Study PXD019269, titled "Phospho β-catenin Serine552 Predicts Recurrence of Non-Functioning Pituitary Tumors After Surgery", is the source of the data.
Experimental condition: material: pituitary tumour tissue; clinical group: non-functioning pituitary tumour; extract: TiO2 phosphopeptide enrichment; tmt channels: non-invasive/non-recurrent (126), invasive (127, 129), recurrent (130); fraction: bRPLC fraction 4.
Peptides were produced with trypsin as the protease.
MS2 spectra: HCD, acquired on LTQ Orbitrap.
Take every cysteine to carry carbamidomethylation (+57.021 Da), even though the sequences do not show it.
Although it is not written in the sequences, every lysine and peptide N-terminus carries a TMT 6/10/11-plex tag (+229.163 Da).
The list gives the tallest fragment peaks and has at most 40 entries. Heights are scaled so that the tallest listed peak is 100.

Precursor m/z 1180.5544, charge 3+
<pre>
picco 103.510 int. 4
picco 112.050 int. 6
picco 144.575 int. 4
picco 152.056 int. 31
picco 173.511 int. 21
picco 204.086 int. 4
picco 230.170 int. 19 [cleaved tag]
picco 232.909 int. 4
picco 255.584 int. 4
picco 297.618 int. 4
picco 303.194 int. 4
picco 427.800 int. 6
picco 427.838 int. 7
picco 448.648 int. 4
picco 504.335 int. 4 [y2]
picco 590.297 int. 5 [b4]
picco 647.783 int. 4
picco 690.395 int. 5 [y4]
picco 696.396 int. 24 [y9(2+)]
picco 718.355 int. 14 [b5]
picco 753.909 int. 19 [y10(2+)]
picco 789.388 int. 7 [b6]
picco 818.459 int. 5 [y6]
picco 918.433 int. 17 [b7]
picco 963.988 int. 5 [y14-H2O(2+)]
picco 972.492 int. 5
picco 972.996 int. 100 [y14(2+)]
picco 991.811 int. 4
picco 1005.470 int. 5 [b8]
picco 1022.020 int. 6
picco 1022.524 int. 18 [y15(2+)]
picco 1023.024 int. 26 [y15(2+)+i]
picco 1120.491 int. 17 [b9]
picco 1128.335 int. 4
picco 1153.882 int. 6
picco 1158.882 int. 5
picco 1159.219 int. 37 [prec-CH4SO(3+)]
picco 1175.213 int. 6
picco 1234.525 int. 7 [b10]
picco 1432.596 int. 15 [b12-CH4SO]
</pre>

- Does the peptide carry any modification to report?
  Yes, specifically oxidation on M11.

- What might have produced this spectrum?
  GSSEQAESDNM(ox)DVPPEDDSKEGAGEQK
Match confidence: confident
Also possible: none

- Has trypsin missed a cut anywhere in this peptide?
  1 missed, following K20.

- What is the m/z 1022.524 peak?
  The signal at m/z 1022.524 corresponds to y15(2+), namely the last 15 residues (VPPEDDSKEGAGEQK), charge 2+.

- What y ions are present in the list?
  y2, y4, y6, y9, y10, y14 and y15.

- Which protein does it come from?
  Interleukin enhancer-binding factor 3 (ILF3, Q12906), residues 55 to 81.